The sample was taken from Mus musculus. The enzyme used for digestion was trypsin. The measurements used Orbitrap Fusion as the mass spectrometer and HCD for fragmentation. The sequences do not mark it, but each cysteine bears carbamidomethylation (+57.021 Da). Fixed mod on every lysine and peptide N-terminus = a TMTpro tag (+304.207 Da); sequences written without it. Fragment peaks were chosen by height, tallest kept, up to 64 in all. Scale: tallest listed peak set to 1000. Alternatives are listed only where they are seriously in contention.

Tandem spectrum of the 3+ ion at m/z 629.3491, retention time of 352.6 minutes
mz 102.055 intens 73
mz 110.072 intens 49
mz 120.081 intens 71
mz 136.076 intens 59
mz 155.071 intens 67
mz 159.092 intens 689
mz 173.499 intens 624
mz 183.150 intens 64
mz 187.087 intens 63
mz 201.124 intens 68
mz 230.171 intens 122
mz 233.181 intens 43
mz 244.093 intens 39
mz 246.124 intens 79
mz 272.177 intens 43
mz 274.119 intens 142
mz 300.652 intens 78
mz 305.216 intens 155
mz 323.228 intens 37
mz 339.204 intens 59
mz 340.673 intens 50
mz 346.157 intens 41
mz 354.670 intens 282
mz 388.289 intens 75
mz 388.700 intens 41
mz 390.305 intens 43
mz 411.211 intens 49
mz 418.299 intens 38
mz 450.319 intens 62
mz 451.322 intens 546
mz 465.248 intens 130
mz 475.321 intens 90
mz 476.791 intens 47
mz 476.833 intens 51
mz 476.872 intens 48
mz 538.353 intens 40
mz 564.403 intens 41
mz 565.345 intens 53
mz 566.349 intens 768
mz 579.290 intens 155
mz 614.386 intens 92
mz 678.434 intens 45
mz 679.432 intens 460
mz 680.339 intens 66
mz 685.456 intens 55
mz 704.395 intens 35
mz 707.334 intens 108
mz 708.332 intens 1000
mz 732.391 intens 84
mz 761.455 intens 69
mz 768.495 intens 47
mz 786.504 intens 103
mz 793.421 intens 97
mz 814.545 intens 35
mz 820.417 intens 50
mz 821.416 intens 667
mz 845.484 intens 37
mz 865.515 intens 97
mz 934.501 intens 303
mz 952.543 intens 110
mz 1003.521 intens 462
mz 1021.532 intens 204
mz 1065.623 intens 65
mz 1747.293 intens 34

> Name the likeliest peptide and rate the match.
CNEIISWLDK (secure, 99%)

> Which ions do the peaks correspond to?
* 102.055 = E immonium
* 159.092 = W immonium
* 201.124 = internal IS
* 244.093 = internal NE
* 246.124 = internal SW-CO
* 274.119 = internal SW
* 305.216 = tag ion
* 451.322 = y1+
* 465.248 = b1+
* 566.349 = y2+
* 579.290 = b2+
* 679.432 = y3+
* 680.339 = a3+
* 708.332 = b3+
* 793.421 = a4+
* 821.416 = b4+
* 865.515 = y4+
* 934.501 = b5+
* 952.543 = y5+
* 1003.521 = b6-H2O+
* 1021.532 = b6+
* 1065.623 = y6+

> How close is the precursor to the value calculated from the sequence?
Against the calculated m/z of 629.3494, the error is -0.5 ppm.

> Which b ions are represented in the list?
b1, b2, b3, b4, b5 and b6.